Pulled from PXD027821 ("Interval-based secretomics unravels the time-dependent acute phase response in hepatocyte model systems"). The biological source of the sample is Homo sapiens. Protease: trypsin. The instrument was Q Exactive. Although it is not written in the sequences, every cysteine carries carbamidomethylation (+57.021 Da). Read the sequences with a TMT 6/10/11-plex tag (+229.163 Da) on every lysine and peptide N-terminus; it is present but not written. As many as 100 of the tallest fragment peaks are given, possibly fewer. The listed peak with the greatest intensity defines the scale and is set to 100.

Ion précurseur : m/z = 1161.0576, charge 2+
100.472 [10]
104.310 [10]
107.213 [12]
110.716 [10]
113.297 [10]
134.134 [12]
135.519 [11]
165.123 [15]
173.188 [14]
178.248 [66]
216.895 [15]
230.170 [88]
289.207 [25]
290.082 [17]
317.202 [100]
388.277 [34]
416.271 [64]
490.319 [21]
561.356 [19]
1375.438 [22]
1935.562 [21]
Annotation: [(230.170, "whole tag"), (289.207, "a1"), (290.082, "CE internal"), (317.202, "b1"), (388.277, "a2"), (416.271, "b2"), (490.319, "y2"), (561.356, "y3")]
Best candidate: SVPCESNEANEANEANK - strong, 90%
Molecular formula: C88[13C]8H155N25[15N]2O37S
Calculated mass: 2320.1007 Da
Matched intensity: 62%
Bond coverage: 4 of 16
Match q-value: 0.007
Species: Homo sapiens
Order not fixed by the main ion series: P3-E14, N16-K17